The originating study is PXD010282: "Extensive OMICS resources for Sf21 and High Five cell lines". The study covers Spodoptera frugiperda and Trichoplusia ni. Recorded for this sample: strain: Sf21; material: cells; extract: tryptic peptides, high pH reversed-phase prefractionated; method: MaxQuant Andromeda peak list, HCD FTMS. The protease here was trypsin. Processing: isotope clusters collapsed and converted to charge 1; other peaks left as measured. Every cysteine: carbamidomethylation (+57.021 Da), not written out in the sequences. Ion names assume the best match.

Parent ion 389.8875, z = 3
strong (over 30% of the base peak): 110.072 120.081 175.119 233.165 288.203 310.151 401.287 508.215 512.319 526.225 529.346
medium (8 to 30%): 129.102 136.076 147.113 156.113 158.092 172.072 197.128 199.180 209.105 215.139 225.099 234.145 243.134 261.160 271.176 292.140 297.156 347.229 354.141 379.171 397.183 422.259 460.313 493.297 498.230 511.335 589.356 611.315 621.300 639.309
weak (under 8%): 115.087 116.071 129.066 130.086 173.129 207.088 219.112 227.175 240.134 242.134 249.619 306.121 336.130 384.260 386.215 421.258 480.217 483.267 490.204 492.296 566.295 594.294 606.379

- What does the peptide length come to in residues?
  10 residues.

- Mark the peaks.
  175.119 (y1 +R); 288.203 (y2 +L); 401.287 (y3 +L); 529.346 (y4 +Q); 310.151 (b3 +TAH); 397.183 (b4 +S); 526.225 (b5 +E); 639.309 (b6 +L); 158.092 (y1-17); 271.176 (y2-17); 384.260 (y3-17); 511.335 (y4-18); 512.319 (y4-17); 292.140 (b3-18); 379.171 (b4-18); 508.215 (b5-18); 621.300 (b6-18); 498.230 (a5); 611.315 (a6); 199.180 (int(LL-28)); 207.088 (int(HS-18)); 209.105 (int(AH)); 215.139 (int(EL-28)); 225.099 (int(HS)); 227.175 (int(LL)); 243.134 (int(EL)); 336.130 (int(HSE-18)); 354.141 (int(HSE)); 110.072 (imm(H))

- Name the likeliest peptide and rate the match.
  TAHSELQLLR, very strong

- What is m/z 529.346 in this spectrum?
  The ion at m/z 529.346 is y4, corresponding to the last 4 residues (QLLR), charge 1+.

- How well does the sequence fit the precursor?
  Theoretical m/z = 389.8875, thus error = -0.1 ppm.

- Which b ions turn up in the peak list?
  b3, b4, b5 and b6.